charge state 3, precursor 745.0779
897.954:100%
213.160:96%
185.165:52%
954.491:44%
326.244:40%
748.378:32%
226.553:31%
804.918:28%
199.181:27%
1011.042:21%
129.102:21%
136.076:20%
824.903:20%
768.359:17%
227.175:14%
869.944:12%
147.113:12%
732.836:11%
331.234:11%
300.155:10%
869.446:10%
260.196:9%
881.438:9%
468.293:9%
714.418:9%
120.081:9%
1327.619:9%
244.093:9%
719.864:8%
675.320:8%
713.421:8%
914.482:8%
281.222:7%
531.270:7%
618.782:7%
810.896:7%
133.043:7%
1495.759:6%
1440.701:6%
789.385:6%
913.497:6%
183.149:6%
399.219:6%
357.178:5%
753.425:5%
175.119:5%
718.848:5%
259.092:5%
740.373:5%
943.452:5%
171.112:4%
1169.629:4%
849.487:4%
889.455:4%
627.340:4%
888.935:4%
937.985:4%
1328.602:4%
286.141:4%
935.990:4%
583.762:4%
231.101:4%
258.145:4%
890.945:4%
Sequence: VLLIGEIGGEDEVRGVEHAIK [low]; else VLLIGEIGGEDEVRGVEHALK [low]
Measured neutral mass: 2232.212 Da
Fragment annotation (best match): 897.95 -> y17++ | 213.16 -> b2 | 185.17 -> a2 | 954.49 -> y18++ | 326.24 -> b3 | 748.38 -> y14++ | 804.92 -> y15++ | 199.18 -> int(LL-CO) | 1011.04 -> y19++ | 129.10 -> y1-H2O | 227.18 -> int(LL) | 869.94 -> y16++ 13C | 147.11 -> y1 | 331.23 -> y3 | 300.16 -> int(IGE) | 869.45 -> y16++ | 260.20 -> y2 | 468.29 -> y4 | 244.09 -> int(GGE) | 719.86 -> y13++ | 1495.76 -> y14 | 357.18 -> int(GEIG) | 753.43 -> y7 | 171.11 -> int(IG) | 286.14 -> int(GVE)

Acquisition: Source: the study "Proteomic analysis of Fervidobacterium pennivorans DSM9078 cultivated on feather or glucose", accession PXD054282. Sample: Fervidobacterium pennivorans DSM 9078. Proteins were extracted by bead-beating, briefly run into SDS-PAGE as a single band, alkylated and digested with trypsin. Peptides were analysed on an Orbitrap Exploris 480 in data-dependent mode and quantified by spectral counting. Sample details: strain: DSM 9078; genome: CP003260. Peptides were produced with trypsin as the protease. Instrument: Orbitrap Exploris 480.